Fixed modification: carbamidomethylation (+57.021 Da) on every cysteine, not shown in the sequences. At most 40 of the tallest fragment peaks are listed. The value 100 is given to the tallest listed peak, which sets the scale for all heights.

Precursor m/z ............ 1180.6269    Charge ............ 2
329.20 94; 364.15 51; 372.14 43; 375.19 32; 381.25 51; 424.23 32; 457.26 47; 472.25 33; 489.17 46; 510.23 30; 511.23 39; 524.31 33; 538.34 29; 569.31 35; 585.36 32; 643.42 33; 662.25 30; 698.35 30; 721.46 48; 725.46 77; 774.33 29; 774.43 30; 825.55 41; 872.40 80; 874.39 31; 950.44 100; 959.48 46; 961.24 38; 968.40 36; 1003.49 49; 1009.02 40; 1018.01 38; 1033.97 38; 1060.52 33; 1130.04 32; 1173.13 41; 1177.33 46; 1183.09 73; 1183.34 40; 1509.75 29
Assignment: VMIPQEDHPEVNFVGLIIGPR, probability 0.90
Elemental formula: C107H170N28O30S | Backbone bonds with an ion: 7 of 20 | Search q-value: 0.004 | Measured neutral mass: 2359.239 Da
Ions assigned: b8 at 950.44 | y3 at 329.20 | y7 at 725.46 | internal IIGP at 381.25 | y18++ at 1009.02 | b5 at 569.31 | b6 at 698.35 | y14++ at 774.43 | y5-NH3 at 538.34

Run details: organism=Adineta vaga. Sample conditions: material: whole animal soluble protein extract. Peptides were generated by digestion with trypsin. Measurements were performed with timsTOF Pro as the instrument.